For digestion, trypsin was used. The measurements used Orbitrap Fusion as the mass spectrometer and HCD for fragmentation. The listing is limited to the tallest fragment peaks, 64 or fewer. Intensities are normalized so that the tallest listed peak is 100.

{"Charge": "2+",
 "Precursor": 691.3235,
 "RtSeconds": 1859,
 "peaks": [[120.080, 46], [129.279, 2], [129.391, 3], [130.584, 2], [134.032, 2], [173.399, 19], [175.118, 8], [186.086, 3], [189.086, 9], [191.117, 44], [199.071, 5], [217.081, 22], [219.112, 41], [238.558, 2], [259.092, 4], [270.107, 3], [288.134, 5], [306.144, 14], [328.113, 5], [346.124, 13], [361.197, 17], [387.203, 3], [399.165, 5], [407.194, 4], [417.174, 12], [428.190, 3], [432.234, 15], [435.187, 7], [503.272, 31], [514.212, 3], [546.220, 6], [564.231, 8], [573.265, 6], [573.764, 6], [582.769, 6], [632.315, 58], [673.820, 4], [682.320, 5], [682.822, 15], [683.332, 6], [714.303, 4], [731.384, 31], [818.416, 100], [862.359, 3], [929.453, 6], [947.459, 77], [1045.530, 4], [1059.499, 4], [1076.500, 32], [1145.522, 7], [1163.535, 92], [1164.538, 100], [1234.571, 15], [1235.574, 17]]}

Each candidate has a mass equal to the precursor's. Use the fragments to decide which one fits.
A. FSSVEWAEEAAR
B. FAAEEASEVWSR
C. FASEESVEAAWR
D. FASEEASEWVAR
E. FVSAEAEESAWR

C fits best. Matched b and y fragment ions: 2 for A, 4 for B, 15 for C, 10 for D and 4 for E.

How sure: 99%
Labelled peaks: 175.12 y1+ | 361.20 y2+ | 432.23 y3+ | 503.27 y4+ | 632.32 y5+ | 731.38 y6+ | 818.42 y7+ | 947.46 y8+ | 1076.50 y9+ | 1163.54 y10+ | 1234.57 y11+ | 219.11 b2+ | 306.14 b3+ | 435.19 b4+ | 564.23 b5+ | 929.45 y8-H2O+ | 1145.52 y10-H2O+ | 573.27 y10-H2O++ | 288.13 b3-H2O+ | 417.17 b4-H2O+ | 546.22 b5-H2O+ | 191.12 a2+ | 407.19 a4+ | 682.32 prec-H2O++ | 189.09 int SE-CO | 199.07 int SE-H2O | 217.08 int SE | 259.09 int EE | 328.11 int SEE-H2O | 346.12 int SEE | 120.08 imm F | 573.76 y10-H2O++ M+1 | 1164.54 y10+ M+1 | 1235.57 y11+ M+1